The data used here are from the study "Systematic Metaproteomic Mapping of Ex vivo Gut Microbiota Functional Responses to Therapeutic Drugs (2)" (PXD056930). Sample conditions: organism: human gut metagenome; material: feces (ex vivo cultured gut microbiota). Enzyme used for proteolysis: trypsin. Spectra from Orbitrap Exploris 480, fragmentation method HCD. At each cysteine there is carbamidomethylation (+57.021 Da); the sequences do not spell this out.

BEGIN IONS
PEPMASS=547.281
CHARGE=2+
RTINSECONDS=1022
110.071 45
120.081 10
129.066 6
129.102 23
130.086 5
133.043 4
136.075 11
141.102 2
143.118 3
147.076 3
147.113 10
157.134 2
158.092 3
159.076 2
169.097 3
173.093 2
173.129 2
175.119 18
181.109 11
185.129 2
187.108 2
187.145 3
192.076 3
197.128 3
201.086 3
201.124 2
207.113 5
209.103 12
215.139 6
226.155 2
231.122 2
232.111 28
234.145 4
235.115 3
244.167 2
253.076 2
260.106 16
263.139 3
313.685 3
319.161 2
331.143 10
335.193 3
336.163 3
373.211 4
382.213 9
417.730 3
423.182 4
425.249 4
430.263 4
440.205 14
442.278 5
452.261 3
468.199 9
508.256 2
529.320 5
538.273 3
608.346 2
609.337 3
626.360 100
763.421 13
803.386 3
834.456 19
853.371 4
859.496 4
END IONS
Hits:
  CVAHPSPAVR [99%]
Molecular formula: C46H76N16O13S
Calculated monoisotopic mass: 1092.5498 Da
Intensity explained: 67%
Backbone bonds with an ion: 5 of 9
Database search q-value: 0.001
Specificity: one end was not made by the enzyme
Fragment annotation:
* 175.12 = y1 +R
* 442.28 = y4 +PAV
* 626.36 = y6 +PS
* 313.69 = y6++
* 763.42 = y7 +H
* 382.21 = y7++
* 834.46 = y8 +A
* 417.73 = y8++
* 260.11 = b2 +CV
* 331.14 = b3 +A
* 468.20 = b4 +H
* 158.09 = y1-NH3
* 425.25 = y4-NH3
* 608.35 = y6-H2O
* 609.34 = y6-NH3
* 373.21 = y7-H2O++
* 133.04 = a1
* 232.11 = a2
* 440.21 = a4
* 538.27 = prec-H2O++
* 141.10 = int(PA-CO)
* 169.10 = int(PA)
* 181.11 = int(AH-CO)
* 209.10 = int(AH)
* 110.07 = immonium H